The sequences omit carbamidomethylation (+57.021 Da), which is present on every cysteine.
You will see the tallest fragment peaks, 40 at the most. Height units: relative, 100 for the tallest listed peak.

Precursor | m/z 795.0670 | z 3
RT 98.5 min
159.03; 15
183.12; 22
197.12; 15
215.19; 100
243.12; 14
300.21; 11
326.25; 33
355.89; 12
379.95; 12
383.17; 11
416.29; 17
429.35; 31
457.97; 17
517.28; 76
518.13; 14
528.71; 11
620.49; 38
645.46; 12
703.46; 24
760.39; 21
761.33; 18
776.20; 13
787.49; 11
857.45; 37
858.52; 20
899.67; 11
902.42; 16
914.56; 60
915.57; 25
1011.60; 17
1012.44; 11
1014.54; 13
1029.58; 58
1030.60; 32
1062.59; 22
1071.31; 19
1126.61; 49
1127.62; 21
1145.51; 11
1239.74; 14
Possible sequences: {"EIGGGFAHFLDPLDGPGWTAAVR": 0.99}
Modified residues: none; Chemical formula: C110H159N29O31; Calculated mass: 2382.1757 Da; Bonds covered: 9 of 22; Measured neutral mass: 2382.179 Da
Peak labels: {"immonium W": 159.03, "a2": 215.19, "b2": 243.12, "b3": 300.21, "y4": 416.29, "y8^2": 429.35, "y9^2": 457.97, "y5": 517.28, "y5 13C": 518.13, "y12^2": 620.49, "y6": 703.46, "y7": 760.39, "y8": 857.45, "y8 13C": 858.52, "y9": 914.56, "y9 13C": 915.57, "y10 or b10": 1029.58, "y21^2": 1071.31, "b11-H2O": 1126.61, "y12": 1239.74}

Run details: Biological source: Methylorubrum extorquens PA1. Sample conditions: strain: PA1; material: bacterial cells. Enzyme: trypsin. Spectra from Orbitrap Fusion, fragmentation method HCD. Fragments were measured at unit resolution, so match them within 0.5 m/z.